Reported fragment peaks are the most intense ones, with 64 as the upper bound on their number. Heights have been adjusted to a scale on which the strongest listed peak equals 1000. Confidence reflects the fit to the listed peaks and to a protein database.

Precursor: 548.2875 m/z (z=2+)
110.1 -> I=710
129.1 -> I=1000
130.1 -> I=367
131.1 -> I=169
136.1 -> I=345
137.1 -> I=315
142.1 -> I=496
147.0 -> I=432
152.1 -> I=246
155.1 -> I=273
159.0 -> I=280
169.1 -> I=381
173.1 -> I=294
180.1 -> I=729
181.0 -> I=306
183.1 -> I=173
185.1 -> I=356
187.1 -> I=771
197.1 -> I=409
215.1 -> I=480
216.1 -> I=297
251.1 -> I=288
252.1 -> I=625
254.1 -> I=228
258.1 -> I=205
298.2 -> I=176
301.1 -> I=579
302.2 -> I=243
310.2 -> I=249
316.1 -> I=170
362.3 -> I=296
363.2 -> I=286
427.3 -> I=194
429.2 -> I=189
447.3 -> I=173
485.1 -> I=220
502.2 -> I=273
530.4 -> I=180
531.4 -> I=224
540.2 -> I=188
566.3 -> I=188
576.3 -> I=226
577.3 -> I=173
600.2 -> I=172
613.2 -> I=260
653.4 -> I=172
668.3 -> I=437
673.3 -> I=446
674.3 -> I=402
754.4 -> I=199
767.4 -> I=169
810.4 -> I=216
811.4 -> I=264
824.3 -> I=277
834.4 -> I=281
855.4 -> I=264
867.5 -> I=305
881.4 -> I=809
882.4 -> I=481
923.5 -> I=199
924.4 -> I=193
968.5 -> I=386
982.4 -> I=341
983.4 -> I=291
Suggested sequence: LTGGSNWQPK(+8.01) (confidence 99%)
Formula: C42[13C]6H74N12[15N]2O15
Precursor mass error: +0.4 ppm
Share of listed intensity explained: 29%
Backbone bonds with an ion: 7 of 9
Order not fixed by the main ion series: S5-N6, W7-Q8
Annotated peaks: 155.1 [y1], 252.1 [y2], 566.3 [y4], 767.4 [y6], 824.3 [y7], 881.4 [y8], 982.4 [y9], 215.1 [b2], 530.4 [b6], 362.3 [y3-H2O], 197.1 [b2-H2O], 254.1 [b3-H2O], 923.5 [b9-H2O], 187.1 [a2], 159.0 [immonium W], 882.4 [y8 13C]

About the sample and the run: The sample derives from Homo sapiens. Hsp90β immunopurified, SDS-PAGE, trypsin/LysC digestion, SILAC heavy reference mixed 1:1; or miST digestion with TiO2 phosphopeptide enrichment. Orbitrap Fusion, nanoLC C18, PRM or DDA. Source instrument: Orbitrap Fusion. Low-resolution MS/MS; allow 0.5 m/z on fragment masses.